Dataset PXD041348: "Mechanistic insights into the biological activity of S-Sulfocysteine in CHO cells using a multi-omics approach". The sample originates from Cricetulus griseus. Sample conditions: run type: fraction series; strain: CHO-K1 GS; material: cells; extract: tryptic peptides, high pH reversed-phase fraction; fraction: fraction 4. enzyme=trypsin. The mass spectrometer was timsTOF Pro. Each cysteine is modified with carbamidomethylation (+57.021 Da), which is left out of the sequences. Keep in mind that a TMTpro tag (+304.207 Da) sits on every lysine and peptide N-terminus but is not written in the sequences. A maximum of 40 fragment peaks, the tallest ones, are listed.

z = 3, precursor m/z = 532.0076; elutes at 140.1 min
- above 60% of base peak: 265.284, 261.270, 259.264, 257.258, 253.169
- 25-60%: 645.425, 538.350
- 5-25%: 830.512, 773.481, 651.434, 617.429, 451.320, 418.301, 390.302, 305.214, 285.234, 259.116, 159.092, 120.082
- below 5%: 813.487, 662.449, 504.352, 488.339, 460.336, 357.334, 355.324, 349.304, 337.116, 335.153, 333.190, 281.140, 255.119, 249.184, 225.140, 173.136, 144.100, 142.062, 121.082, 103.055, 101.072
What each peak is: 101.072 is imm. Q; 305.214 is cleaved tag; 390.302 is a1; 418.301 is b1; 451.320 is y1; 504.352 is a2; 538.350 is y2; 617.429 is a3; 645.425 is b3; 651.434 is y3; 773.481 is b4; 813.487 is b5-NH3; 830.512 is b5
Leading candidate: LNLQGLLSK - firm
Modified residues: only the fixed ones; Elemental formula: C60[13C]14H130N14[15N]4O19; Calculated monoisotopic mass: 1593.0111 Da; Explained intensity: 23%; Backbone bonds with an ion: 7 of 8; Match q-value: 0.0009; Neutral mass: 1593.001 Da; Residues whose order the peaks leave open: N2-L3